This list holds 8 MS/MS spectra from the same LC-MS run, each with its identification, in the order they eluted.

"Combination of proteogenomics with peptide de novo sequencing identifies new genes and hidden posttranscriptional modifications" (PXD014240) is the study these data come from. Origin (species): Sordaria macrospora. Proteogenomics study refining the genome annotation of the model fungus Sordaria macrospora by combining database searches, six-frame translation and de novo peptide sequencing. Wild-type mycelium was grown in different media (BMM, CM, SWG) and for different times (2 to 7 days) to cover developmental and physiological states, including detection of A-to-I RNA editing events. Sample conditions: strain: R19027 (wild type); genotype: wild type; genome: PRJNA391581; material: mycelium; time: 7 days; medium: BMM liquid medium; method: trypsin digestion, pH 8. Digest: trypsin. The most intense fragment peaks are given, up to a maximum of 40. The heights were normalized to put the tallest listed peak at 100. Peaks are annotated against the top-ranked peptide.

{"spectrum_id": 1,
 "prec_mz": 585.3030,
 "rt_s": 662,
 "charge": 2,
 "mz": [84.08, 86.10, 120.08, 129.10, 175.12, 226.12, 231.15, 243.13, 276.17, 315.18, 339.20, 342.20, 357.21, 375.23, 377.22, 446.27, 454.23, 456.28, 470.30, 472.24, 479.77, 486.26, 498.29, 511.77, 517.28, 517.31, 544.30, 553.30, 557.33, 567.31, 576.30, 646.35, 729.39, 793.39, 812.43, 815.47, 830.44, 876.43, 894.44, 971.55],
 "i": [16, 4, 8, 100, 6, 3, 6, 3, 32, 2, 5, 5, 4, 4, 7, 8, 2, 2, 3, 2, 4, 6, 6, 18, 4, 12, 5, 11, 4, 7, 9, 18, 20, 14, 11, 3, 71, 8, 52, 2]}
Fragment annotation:
84.08	Imm-K-NH3
86.10	Imm-L/I
120.08	Imm-F
175.12	y1
276.17	b2
375.23	y3
377.22	b3
446.27	y4
479.77	y9-CH4SO²⁺
511.77	y9²⁺
517.31	y5
553.30	precursor-CH4SO²⁺
576.30	precursor-H2O²⁺
646.35	y6
729.39	y7-CH4SO
793.39	y7
830.44	y8-CH4SO
876.43	y8-H2O
894.44	y8
Shortlist:
  FKTM[Oxidation]EAASLR | almost certain, 99%
Monoisotopic mass: 1168.5910 Da
Organism: Sordaria macrospora
Stretches of unproven order: S8-L9

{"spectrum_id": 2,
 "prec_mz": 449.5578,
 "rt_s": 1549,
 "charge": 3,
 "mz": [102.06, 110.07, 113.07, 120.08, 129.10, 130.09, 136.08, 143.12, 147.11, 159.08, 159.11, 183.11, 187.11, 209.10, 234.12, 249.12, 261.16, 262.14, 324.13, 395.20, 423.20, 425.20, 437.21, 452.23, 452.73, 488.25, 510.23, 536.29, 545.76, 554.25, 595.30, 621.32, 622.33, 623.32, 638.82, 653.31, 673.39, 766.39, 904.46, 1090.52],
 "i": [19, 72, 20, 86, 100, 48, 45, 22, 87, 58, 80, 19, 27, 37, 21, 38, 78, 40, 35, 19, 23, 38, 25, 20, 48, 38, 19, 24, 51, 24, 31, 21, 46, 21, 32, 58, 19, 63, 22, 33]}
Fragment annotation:
102.06	Imm-E
110.07	Imm-H
129.10	y1-H2O
130.09	y1-NH3
136.08	Imm-Y
147.11	y1
159.08	b2
262.14	y2
324.13	DAH internal
423.20	VDAH internal
425.20	y3
437.21	DAHI internal
452.23	y7²⁺
452.73	b9-H2O²⁺
554.25	y4
653.31	y5
766.39	y6
Shortlist:
  ASVDAHIVEYDK | almost certain, 99%
Monoisotopic mass: 1345.6514 Da
Organism: Sordaria macrospora
Stretches of unproven order: A1-S2, V3-A5

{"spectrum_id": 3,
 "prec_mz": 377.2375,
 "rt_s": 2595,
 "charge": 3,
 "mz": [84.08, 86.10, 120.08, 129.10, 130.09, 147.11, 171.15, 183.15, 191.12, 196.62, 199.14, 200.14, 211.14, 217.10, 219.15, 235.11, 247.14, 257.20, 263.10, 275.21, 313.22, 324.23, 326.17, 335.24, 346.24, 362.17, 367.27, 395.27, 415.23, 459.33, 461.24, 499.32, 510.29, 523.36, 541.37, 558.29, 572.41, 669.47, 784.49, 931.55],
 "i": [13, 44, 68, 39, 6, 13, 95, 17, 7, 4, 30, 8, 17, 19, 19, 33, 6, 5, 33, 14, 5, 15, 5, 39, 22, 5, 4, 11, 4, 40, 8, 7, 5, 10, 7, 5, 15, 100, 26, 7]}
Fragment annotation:
84.08	Imm-K-NH3
86.10	Imm-L/I
120.08	Imm-F
129.10	y1-H2O
130.09	y1-NH3
147.11	y1
171.15	a2
183.15	PL-CO internal
199.14	b2
200.14	AK internal
211.14	PL internal
219.15	VF-CO internal
235.11	FD-CO internal
247.14	VF internal
257.20	y2-H2O
263.10	FD internal
275.21	y2
313.22	LAK internal
324.23	PLL internal
326.17	DPL internal
335.24	y6²⁺
346.24	y3
362.17	VFD internal
395.27	PLLA internal
459.33	y4
461.24	b4
523.36	PLLAK internal
558.29	b5
572.41	y5
669.47	y6
784.49	y7
931.55	y8
Shortlist:
  VVFDPLLAKK | almost certain, 99%
Monoisotopic mass: 1128.6907 Da
Organism: Sordaria macrospora
Stretches of unproven order: none

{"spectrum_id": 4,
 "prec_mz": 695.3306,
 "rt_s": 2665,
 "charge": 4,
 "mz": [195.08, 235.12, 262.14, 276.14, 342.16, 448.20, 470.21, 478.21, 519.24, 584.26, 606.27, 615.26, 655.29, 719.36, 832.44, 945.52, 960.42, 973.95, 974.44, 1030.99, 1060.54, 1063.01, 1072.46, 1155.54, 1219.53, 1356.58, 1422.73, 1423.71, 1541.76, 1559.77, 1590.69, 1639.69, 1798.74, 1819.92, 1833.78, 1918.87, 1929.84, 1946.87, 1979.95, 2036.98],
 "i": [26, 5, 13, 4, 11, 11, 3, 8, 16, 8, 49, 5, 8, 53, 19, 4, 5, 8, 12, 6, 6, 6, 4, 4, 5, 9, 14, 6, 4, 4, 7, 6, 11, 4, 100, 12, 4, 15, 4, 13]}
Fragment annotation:
235.12	HP internal
262.14	y2
276.14	FQ internal
342.16	b3
448.20	y4
470.21	b4
478.21	PHQD internal
519.24	y5
584.26	b5
606.27	y6
655.29	b6
719.36	y7
832.44	y8
945.52	y9
973.95	b17²⁺
1060.54	y10
1072.46	b10
1219.53	b11
1356.58	b12
1422.73	y13
1541.76	y14-H2O
1559.77	y14
1590.69	b14
1819.92	y16
1833.78	b16
1918.87	a17
1929.84	b17-NH3
1946.87	b17
1979.95	y17
2036.98	y18
Shortlist:
  GHFQNASGC[Carbamidomethyl]LFHPHQDLILSAGEDK | almost certain, 99%
Monoisotopic mass: 2777.2980 Da
Organism: Sordaria macrospora
Stretches of unproven order: G1-F3, P13-H14, G22-E23, D24-K25

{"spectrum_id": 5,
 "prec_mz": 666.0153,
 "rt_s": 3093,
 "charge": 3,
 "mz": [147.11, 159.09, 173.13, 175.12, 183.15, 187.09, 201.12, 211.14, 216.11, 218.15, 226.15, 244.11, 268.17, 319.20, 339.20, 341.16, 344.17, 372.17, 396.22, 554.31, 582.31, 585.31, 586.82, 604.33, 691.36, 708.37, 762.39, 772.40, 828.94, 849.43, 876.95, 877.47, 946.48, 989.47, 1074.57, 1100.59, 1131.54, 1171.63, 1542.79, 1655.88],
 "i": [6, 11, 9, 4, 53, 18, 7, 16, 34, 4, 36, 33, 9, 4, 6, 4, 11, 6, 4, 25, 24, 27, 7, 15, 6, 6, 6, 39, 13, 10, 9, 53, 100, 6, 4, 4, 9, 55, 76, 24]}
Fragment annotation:
147.11	y1
159.09	Imm-W
183.15	PI-CO internal
201.12	y2-NH3
211.14	PI internal
216.11	a2
218.15	y2
226.15	PK internal
244.11	b2
268.17	PIG internal
319.20	y3
339.20	PIGA internal
341.16	b3
372.17	GAGW internal
396.22	PIGAG internal
554.31	a6
582.31	b6
604.33	y6
691.36	y7
762.39	y8
849.43	y9
876.95	y18²⁺
946.48	y10
1074.57	y11
1171.63	y12
1542.79	y16
1655.88	y17
Shortlist:
  GWPIGAGWPKPSASPSTTAK | almost certain, 99%
Monoisotopic mass: 1995.0214 Da
Organism: Sordaria macrospora
Stretches of unproven order: G1-W2, G5-A6, G7-W8, P15-T17

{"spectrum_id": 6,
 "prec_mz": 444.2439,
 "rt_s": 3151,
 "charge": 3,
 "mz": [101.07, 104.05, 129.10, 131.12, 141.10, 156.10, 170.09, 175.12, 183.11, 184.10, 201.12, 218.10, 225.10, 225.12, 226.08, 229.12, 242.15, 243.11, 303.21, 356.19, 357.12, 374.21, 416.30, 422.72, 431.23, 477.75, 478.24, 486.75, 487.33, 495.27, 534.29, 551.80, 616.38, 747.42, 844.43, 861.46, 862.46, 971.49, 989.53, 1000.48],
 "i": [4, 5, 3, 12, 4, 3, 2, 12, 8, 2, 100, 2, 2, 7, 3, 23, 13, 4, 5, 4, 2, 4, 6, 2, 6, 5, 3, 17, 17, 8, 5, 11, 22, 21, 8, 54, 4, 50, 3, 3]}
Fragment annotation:
101.07	Imm-Q
104.05	Imm-M
175.12	y1
201.12	a2
229.12	b2
242.15	LQ internal
243.11	QN internal
303.21	y2
356.19	LQN internal
374.21	y6²⁺
416.30	y3
422.72	y7-NH3²⁺
431.23	y7²⁺
486.75	y8-NH3²⁺
487.33	y4
495.27	y8²⁺
551.80	y9²⁺
616.38	y5
747.42	y6
844.43	y7-NH3
861.46	y7
989.53	y8
Shortlist:
  DLLQNMEALKR | almost certain, 99%
Monoisotopic mass: 1329.7075 Da
Organism: Sordaria macrospora
Stretches of unproven order: D1-L2

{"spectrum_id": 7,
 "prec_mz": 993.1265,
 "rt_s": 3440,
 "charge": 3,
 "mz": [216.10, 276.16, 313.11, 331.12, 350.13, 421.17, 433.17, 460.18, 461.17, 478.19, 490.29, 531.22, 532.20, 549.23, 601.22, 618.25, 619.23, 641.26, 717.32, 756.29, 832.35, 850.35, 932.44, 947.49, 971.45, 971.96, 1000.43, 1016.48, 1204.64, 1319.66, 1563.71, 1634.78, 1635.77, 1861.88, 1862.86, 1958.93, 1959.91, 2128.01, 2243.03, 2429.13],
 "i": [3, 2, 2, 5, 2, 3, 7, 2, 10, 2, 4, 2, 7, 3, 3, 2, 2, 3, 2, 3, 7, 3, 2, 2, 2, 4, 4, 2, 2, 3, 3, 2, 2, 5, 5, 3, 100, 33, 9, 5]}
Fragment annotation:
216.10	b2
276.16	y2
313.11	b3-H2O
331.12	b3
350.13	SDF internal
421.17	SDFA internal
460.18	b4-H2O
461.17	b4-NH3
478.19	b4
490.29	y4
531.22	b5-H2O
532.20	b5-NH3
549.23	b5
618.25	b6-H2O
619.23	b6-NH3
641.26	PPMAED internal
717.32	b7-H2O
832.35	b8-H2O
850.35	b8
947.49	y8
971.45	y17-H2O²⁺
971.96	y17-NH3²⁺
1000.43	b10-H2O
1204.64	y10
1319.66	y11
1563.71	y13
1634.78	y14
1862.86	y16
1959.91	y17
2128.01	y19
2243.03	y20
2429.13	y22
Shortlist:
  QSDFASVDPAPPMAEDDEKQTVETLEK | almost certain, 99%
Monoisotopic mass: 2976.3546 Da
Organism: Sordaria macrospora
Stretches of unproven order: Q1-S2, S6-V7, P9-A10, P12-M13, E15-D16, E18-K19, Q20-E23, T24-L25, E26-K27

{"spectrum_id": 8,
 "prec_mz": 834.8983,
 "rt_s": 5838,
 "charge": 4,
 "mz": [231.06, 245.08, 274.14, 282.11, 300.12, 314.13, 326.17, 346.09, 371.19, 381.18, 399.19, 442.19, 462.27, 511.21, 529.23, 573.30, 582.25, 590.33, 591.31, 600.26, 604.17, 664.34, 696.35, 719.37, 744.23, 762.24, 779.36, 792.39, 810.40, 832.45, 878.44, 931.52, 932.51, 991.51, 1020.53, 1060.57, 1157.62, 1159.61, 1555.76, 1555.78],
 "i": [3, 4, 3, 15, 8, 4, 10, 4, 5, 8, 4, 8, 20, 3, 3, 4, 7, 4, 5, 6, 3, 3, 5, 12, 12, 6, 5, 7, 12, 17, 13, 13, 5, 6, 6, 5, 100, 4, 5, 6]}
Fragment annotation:
231.06	b2
245.08	DE internal
282.11	PDS-H2O internal
300.12	PDS internal
314.13	PTD internal
326.17	LPD internal
346.09	b3
371.19	LEQ internal
399.19	PDSV internal
442.19	PTDQ internal
462.27	y4
529.23	PTDQS internal
573.30	y5-NH3
590.33	y5
600.26	PTDQSA internal
604.17	b5
696.35	PEVLEQ internal
719.37	y6
744.23	b7-H2O
762.24	b7
832.45	y7
931.52	y8
1060.57	y9
1157.62	y10
1555.78	y14
Shortlist:
  DDDEESAPIPTDQSAPLPDSVPEVLEQPFAK | highly likely, 90%
Monoisotopic mass: 3335.5569 Da
Organism: Sordaria macrospora
Stretches of unproven order: S6-A7, P8-L17, P18-V21, P28-K31